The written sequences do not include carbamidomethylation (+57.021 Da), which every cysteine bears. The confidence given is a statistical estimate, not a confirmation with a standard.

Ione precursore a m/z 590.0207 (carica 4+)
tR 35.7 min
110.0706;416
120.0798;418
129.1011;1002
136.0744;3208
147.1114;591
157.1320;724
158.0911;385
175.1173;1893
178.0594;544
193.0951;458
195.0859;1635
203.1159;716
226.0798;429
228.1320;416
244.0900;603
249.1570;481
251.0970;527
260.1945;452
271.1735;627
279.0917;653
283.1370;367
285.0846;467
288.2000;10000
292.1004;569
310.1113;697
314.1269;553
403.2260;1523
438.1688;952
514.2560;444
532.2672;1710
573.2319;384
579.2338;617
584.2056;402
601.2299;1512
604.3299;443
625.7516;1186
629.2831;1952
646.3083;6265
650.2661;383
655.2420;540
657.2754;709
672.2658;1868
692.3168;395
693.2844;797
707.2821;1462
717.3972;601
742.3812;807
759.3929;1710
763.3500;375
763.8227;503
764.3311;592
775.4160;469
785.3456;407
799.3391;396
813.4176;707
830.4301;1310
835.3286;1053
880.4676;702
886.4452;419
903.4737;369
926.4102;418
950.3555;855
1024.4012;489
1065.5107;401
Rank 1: GHDQYAYDGKDYIALNEDLR at M+1
Posterior probability: 0.90
Mods: none
Elemental formula: C103H150N28O36
Matched intensity: 72%
From protein: HLA class I histocompatibility antigen, B alpha chain (HLA-B, P01889)
Residues: 136-155
Species: Homo sapiens
Precursor neutral mass: 2356.054 Da (M+1 peak)
Fragment matches: imm H at 110.0706, imm Y at 136.0744, y1-NH3 at 158.0911, y1 at 175.1173, b2 at 195.0859, int(LN) at 228.1320, int(DQ) at 244.0900, y2-NH3 at 271.1735, y2 at 288.2000, b3-H2O at 292.1004, b3 at 310.1113, y3 at 403.2260, b4 at 438.1688, y4-H2O at 514.2560, y4 at 532.2672, a5 at 573.2319, b5-NH3 at 584.2056, b5 at 601.2299, b11²⁺ at 625.7516, y5-NH3 at 629.2831, y5 at 646.3083, b6-NH3 at 655.2420, b6 at 672.2658, b12²⁺ at 707.2821, y6 at 759.3929, b13²⁺ at 763.8227, b13²⁺ isotope at 764.3311, b14²⁺ at 799.3391, y7 at 830.4301, b7 at 835.3286, b8 at 950.3555

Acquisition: The sample analysed here came from Homo sapiens. Proteolysis was carried out with trypsin. Tandem mass spectra were obtained by HCD.